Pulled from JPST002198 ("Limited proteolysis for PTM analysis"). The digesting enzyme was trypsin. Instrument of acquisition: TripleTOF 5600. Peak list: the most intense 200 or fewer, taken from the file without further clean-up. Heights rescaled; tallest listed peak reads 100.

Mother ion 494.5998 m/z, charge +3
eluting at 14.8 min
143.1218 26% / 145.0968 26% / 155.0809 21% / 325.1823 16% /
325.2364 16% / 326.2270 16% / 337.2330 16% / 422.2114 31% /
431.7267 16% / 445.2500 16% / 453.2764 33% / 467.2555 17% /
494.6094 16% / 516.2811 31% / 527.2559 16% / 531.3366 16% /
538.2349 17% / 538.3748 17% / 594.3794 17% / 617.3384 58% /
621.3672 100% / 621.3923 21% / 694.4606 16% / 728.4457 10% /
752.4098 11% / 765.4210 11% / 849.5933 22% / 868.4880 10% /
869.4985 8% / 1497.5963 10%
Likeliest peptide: KGPVAPAPM(ox)TAAQAR
Certainty: very likely, 90%
Alternative assignments: -
Molecular formula: C63H108N20O19S | Precursor mass error: -3.0 ppm | Cleavages seen: 5 of 14 | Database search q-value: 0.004 | Organism: Mycobacterium tuberculosis
Marked peaks:
445.2500,y4
516.2811,y5
617.3384,y6
453.2764,b5
621.3672,b7
422.2114,y8-H2O^2+
155.0809,GP internal
325.1823,GPVA internal